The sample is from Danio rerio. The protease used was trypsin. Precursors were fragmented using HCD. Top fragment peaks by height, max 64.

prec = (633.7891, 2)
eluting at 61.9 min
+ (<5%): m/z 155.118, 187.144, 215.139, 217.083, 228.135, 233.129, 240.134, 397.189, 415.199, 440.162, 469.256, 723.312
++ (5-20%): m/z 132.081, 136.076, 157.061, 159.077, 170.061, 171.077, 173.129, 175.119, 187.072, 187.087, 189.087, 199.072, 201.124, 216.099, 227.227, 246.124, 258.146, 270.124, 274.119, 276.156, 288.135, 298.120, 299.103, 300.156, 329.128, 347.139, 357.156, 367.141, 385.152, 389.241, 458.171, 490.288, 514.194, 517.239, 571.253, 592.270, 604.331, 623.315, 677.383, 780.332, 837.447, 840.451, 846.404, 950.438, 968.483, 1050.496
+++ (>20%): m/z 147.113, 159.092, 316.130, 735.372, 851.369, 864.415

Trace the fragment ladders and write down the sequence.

A precursor at m/z 633.7891 with charge 2+ means a neutral mass of 1265.564 Da.

From the C-terminus, the y series, with water plus one proton (19.018) as its origin:
y1 147.113: +128.095 = K
y2 276.156: +129.043 = E
y3 389.241: +113.085 = L/I
y4 490.288: +101.047 = T
y5 604.331: +114.043 = N
y6 735.372: +131.041 = M
y7 864.415: +129.043 = E
y8 1050.496: +186.081 = W
Spacing between the final y ion and MH+: 216.07 = a gap (could be C + L/I, or D + T, or E + S, in either order)

Together the steps give {216.07}WEMNTLEK, with each open stretch written as its mass. L = Leu or Ile.

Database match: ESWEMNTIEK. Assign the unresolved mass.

ES accounts for the 216.07 gap (calc. 216.075).
Peptide mass: 1265.560 Da (calculated).

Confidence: 99%
Peak assignments: {"147.113": "y1", "276.156": "y2", "389.241": "y3", "490.288": "y4", "604.331": "y5", "735.372": "y6", "864.415": "y7", "1050.496": "y8", "217.083": "b2", "258.146": "y2-H2O", "846.404": "y7-H2O", "517.239": "y8-NH3++", "199.072": "b2-H2O", "385.152": "b3-H2O", "514.194": "b4-H2O", "189.087": "a2", "187.144": "int TI-CO", "215.139": "int TI", "216.099": "int NT", "246.124": "int SW-CO", "274.119": "int SW", "288.135": "int WE-CO", "298.120": "int WE-H2O", "316.130": "int WE", "329.128": "int MNT-H2O", "347.139": "int MNT", "159.092": "W immonium"}